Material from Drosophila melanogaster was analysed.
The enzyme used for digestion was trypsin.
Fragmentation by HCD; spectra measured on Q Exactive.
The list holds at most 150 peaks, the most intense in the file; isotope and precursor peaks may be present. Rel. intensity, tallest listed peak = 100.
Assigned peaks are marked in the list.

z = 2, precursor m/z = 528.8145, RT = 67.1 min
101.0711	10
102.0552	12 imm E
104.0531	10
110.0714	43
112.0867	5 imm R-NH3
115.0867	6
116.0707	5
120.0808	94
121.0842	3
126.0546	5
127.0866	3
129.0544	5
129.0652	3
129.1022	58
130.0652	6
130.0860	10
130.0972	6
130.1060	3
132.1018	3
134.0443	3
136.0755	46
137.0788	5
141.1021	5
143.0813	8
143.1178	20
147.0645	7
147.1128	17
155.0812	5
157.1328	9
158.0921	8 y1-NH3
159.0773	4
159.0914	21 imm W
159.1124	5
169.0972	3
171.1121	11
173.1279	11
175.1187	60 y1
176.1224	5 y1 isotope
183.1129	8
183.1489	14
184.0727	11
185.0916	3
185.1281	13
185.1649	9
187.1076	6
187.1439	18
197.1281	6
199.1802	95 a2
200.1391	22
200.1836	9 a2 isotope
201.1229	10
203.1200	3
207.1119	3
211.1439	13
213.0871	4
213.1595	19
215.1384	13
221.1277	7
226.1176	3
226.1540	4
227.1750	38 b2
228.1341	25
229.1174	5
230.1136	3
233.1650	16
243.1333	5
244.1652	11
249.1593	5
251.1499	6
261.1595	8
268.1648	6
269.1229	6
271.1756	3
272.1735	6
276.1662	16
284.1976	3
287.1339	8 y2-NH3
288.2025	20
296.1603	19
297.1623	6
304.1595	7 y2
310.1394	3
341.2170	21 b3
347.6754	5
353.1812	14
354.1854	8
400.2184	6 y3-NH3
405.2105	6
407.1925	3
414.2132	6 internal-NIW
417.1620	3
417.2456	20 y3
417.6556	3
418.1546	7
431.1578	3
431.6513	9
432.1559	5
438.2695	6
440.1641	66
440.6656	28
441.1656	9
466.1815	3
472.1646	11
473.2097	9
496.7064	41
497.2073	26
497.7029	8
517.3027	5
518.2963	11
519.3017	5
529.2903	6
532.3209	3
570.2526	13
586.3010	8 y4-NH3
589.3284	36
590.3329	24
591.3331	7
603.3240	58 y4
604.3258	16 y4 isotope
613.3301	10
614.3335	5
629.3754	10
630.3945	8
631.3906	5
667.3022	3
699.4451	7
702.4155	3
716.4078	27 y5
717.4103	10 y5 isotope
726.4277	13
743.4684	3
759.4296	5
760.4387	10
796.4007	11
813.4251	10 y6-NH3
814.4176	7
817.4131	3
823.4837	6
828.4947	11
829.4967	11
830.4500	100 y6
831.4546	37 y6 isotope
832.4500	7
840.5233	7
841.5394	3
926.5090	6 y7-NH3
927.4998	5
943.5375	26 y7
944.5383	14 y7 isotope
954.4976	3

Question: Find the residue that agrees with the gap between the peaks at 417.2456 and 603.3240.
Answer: The spacing comes out at 186.0784. That corresponds to tryptophan (W), residue mass 186.0793.

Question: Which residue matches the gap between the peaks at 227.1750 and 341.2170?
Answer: With a residue mass of 114.0429, asparagine (N) matches the gap of 114.0420.

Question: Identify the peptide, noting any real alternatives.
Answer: ILNIWLER, probability 0.99

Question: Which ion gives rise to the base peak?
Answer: The m/z 830.4500 peak is y6, meaning the last 6 residues (NIWLER), charge 1+.